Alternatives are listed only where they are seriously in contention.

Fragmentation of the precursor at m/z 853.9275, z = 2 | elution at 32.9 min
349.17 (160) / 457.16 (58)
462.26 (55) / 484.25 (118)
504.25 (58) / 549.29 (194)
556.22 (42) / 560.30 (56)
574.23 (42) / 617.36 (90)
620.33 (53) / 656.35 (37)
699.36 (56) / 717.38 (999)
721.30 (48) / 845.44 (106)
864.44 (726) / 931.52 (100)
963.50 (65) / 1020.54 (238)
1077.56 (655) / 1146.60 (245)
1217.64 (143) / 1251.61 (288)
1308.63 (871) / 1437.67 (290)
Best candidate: AVVEGC[+57.0215]AGVFPASIDSK (98%)
Mods: carbamidomethylation on C6
Chemical formula: C74H119N19O25S
Precursor error: +3.5 ppm
Matched intensity: 70%
Backbone bonds with an ion: 10 of 16
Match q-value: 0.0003
What each peak is:
349.17 (160) "y3" / 457.16 (58) "unknown"
462.26 (55) "y4" / 484.25 (118) "int. PASID"
504.25 (58) "unknown" / 549.29 (194) "y5"
556.22 (42) "unknown" / 560.30 (56) "unknown"
574.23 (42) "unknown" / 617.36 (90) "unknown"
620.33 (53) "y6" / 656.35 (37) "unknown"
699.36 (56) "y7-H2O" / 717.38 (999) "y7"
721.30 (48) "unknown" / 845.44 (106) "unknown"
864.44 (726) "y8" / 931.52 (100) "unknown"
963.50 (65) "unknown" / 1020.54 (238) "y10"
1077.56 (655) "unknown" / 1146.60 (245) "unknown"
1217.64 (143) "unknown" / 1251.61 (288) "y12"
1308.63 (871) "y13" / 1437.67 (290) "y14"

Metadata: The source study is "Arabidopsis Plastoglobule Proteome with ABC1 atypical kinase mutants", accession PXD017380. The sample originates from Arabidopsis thaliana. Recorded for this sample: strain: Col-0; time: 2.5 weeks growth; medium: soil, 16 hour photoperiod. The protein sample was treated with trypsin for digestion. The mass spectrometer used for acquisition was Q Exactive.